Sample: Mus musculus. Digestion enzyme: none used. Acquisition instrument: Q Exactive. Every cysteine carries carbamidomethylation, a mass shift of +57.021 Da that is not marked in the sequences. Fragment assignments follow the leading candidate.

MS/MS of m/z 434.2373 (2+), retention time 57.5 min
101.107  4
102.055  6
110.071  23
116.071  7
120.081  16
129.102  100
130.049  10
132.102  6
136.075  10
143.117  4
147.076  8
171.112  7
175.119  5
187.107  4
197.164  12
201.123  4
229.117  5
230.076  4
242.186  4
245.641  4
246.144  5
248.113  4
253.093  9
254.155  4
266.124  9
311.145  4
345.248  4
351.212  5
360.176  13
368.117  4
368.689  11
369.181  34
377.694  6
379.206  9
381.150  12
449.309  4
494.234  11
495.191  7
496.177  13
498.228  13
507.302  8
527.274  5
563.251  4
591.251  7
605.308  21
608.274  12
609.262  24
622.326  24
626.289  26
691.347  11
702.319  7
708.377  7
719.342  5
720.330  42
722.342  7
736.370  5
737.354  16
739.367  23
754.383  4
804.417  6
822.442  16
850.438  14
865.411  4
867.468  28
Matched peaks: precursor at 867.468, y6 at 626.289, y6-17 at 609.262, b6 at 622.326, immonium H at 110.071, y7 at 739.367, y4 at 498.228, b7-17(2+) at 360.176, internal-GAHD at 381.150, y6-18 at 608.274, b7(2+) at 368.689, internal-GAH at 266.124, internal-LGAH at 379.206, b5 at 507.302, a7 at 708.377, y7-17 at 722.342, y1 at 132.102, y2 at 246.144, y2-17 at 229.117, b7-17 at 719.342, b7 at 736.370, b5(2+) at 254.155, b2 at 242.186, b5-17(2+) at 245.641, a1 at 101.107
Candidate peptides:
* KLGAHDNL	99%
Calculated mass: 866.4610 Da | Precursor mass error: -1.1 ppm | Intensity explained: 39% | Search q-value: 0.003 | Taxon: Mus musculus | Neutral mass: 866.460 Da | Order taken from the database: G3-A4